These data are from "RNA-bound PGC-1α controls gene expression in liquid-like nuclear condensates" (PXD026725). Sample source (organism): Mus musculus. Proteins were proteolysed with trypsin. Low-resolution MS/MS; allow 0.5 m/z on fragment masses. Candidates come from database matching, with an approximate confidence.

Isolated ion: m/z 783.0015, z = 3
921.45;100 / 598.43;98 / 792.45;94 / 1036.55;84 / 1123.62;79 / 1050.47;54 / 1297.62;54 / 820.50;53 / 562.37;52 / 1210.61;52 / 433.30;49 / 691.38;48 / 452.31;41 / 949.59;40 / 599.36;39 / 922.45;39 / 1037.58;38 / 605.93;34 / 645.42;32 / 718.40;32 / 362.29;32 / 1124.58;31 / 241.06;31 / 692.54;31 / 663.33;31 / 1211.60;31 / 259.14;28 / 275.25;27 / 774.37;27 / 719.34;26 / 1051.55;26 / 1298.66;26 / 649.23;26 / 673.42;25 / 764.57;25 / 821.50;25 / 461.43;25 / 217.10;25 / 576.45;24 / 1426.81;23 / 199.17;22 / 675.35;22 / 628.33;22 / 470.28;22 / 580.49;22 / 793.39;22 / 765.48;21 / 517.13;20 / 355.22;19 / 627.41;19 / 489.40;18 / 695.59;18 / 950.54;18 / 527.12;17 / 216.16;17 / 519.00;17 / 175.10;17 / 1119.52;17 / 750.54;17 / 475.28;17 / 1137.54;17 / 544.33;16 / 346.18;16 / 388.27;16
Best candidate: KADSSSSEEESSSSEEEEASKK, 99%
Modified residues: none | Elemental formula: C90H147N25O48 | Calculated mass: 2345.9830 Da | Precursor mass error: -0.2 ppm | Cleavages seen: 16 of 21 | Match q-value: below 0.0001 | Taxon: Mus musculus | Order not fixed by the main ion series: K1-S5
Peaks accounted for:
921.45 → b9
792.45 → b8
1036.55 → y9
1123.62 → y10
1050.47 → b10
1297.62 → y12
820.50 → y7
562.37 → y5
1210.61 → y11
433.30 → y4
691.38 → y6
949.59 → y8
922.45 → b9+i
1037.58 → y9+i
605.93 → y11^2
362.29 → y3
1124.58 → y10+i
663.33 → b7
1211.60 → y11+i
275.25 → y2
774.37 → b8-18
1051.55 → b10+i
1298.66 → y12+i
649.23 → y12^2 or y18^3
673.42 → y6-18
764.57 → b15^2
821.50 → y7+i
461.43 → b9^2
217.10 → y4^2
576.45 → b6
1426.81 → y13
793.39 → b8+i
489.40 → b5
950.54 → y8+i
519.00 → y9^2
1119.52 → b11-18
475.28 → y8^2
1137.54 → b11
544.33 → y5-18